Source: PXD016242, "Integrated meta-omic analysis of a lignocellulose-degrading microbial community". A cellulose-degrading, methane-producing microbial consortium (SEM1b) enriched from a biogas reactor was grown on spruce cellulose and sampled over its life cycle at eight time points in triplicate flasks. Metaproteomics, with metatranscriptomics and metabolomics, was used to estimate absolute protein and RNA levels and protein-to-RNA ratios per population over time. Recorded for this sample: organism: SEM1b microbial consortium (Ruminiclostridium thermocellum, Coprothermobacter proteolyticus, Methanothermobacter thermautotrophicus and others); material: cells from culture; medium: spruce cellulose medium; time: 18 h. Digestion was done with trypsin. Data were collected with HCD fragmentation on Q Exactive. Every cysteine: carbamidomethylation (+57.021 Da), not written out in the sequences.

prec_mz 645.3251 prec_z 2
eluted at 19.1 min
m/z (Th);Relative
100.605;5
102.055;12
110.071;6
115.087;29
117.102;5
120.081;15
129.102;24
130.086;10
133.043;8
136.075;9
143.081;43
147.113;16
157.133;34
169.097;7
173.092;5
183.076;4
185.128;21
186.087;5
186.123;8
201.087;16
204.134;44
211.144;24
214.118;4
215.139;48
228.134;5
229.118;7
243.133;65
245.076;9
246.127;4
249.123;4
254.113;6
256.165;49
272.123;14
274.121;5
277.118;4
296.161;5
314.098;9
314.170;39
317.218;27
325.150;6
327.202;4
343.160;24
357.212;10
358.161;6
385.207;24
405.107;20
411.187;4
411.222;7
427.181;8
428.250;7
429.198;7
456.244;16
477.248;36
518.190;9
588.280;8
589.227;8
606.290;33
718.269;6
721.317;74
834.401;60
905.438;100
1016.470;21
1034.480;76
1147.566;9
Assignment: AAIEAIDECLGK
Reliability: 99%
Not ruled out: none in contention
PTMs: only the fixed ones | Molecular formula: C54H92N14O20S | Intensity explained: 85% | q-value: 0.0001 | Protein: 2,3-bisphosphoglycerate-independent phosphoglycerate mutase (gpmI, A3DBQ2) | Residues: 415-426 | Organism: Acetivibrio thermocellus | Observed mass: 1288.636 Da | Order not shown by the fragments: none
Fragment assignments:
- y(8), 905.44
- y(9), 1034.48
- y(6), 721.32
- IE internal, 243.13
- y(7), 834.40
- b(3), 256.17
- IE-CO internal, 215.14
- y(2), 204.13
- b(2), 143.08
- AIE internal, 314.17
- y(4), 477.25
- AI-CO internal, 157.13
- y(5), 606.29
- a(2), 115.09
- y(3), 317.22
- y(1)-H2O, 129.10
- b(4), 385.21
- AI internal, 185.13
- y(9)-H2O, 1016.47
- DEC internal, 405.11
- y(1), 147.11
- EA internal, 201.09
- b(5), 456.24
- immonium E, 102.06
- y(1)-NH3, 130.09
- a(4), 357.21
- DE internal, 245.08
- IDEC internal, 518.19
- y(10), 1147.57
- immonium C(cam), 133.04
- y(5)-H2O, 588.28
- y(2)-H2O, 186.12
- ID internal, 229.12
- EAID internal, 429.20
- a(5), 428.25
- IDE internal, 358.16
- EA-CO internal, 173.09
- AIE-H2O internal, 296.16
- CL internal, 274.12
- EA-H2O internal, 183.08
- CL-CO internal, 246.13